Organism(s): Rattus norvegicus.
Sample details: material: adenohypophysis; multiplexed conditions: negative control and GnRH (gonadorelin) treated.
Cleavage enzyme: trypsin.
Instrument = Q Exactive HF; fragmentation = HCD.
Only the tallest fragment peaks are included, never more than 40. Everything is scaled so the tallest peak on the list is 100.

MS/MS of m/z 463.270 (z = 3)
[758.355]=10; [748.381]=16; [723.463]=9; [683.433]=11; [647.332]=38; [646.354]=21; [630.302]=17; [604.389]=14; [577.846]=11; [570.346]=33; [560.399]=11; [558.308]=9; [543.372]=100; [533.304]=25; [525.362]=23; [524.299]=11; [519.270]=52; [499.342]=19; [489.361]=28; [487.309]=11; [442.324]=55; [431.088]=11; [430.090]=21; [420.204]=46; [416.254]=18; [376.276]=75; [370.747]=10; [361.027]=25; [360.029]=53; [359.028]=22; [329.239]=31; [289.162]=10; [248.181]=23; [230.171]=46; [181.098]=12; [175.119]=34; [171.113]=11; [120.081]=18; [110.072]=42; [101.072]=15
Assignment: (+229.16)-VLTPTQVMNR, probability 99%
PTMs: a TMT 6/10/11-plex tag on the N-terminus | Monoisotopic mass: 1386.7856 Da | Explained intensity: 47% | Bonds covered: 9 of 9 | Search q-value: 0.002 | Source protein: Phosphatidylethanolamine-binding protein 1 (Pebp1, P31044) | Observed mass: 1386.788 Da
Matched peaks: 101.07 -> imm Q | 175.12 -> y1 | 230.17 -> whole tag | 289.16 -> y2 | 329.24 -> b1 | 420.20 -> y3 | 442.32 -> b2 | 519.27 -> y4 | 525.36 -> b3-H2O | 543.37 -> b3 | 630.30 -> y5-NH3 | 647.33 -> y5 | 723.46 -> b5-H2O | 748.38 -> y6